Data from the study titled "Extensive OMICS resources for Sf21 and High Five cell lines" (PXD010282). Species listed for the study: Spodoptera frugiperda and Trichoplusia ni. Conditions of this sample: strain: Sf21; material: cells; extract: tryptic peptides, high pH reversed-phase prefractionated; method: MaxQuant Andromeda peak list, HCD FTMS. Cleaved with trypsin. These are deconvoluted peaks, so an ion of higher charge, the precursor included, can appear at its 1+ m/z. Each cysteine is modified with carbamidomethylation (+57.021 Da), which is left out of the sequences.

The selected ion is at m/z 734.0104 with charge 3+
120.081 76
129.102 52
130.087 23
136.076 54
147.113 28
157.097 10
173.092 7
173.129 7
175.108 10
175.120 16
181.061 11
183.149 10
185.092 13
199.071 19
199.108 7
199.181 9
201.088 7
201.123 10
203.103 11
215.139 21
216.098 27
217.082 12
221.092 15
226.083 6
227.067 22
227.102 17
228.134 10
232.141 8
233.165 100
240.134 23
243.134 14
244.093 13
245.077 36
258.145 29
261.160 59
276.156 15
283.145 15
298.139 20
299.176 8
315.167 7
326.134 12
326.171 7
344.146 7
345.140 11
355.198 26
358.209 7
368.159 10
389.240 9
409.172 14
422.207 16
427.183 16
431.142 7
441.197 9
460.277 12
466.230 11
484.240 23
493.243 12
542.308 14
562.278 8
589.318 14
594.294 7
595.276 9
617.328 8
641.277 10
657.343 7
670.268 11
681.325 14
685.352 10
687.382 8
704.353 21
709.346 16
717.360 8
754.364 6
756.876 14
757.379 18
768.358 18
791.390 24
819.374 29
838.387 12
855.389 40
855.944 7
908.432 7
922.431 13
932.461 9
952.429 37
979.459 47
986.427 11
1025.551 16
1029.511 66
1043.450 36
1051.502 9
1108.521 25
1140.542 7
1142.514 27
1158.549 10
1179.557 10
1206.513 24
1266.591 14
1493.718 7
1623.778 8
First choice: EDVTNEPEKEPLDDEALEK
Certainty: firm
Also possible: none in contention
PTMs: none
Error: +1.2 ppm
Precursor neutral mass: 2199.009 Da
Matched peaks:
- y1, 147.113
- y2, 276.156
- y3, 389.240
- y4, 460.277
- y5, 589.318
- y6, 704.353
- y7, 819.374
- y8, 932.461
- y9, 1029.511
- y10, 1158.549
- y13++, 756.876
- b2, 245.077
- b3, 344.146
- y1-H2O, 129.102
- y1-NH3, 130.087
- y2-H2O, 258.145
- y10-H2O, 1140.542
- y14-H2O, 1623.778
- b2-H2O, 227.067
- b3-H2O, 326.134
- b4-H2O, 427.183
- b6-H2O, 670.268
- a2, 217.082
- internal VTN, 315.167
- internal PLD, 326.171
- internal TNE, 345.140
- internal PEK, 355.198
- internal DDEA, 431.142
- internal PLDD, 441.197
- internal EPEK, 484.240
- internal PLDDEA, 641.277
- y13++ isotope, 757.379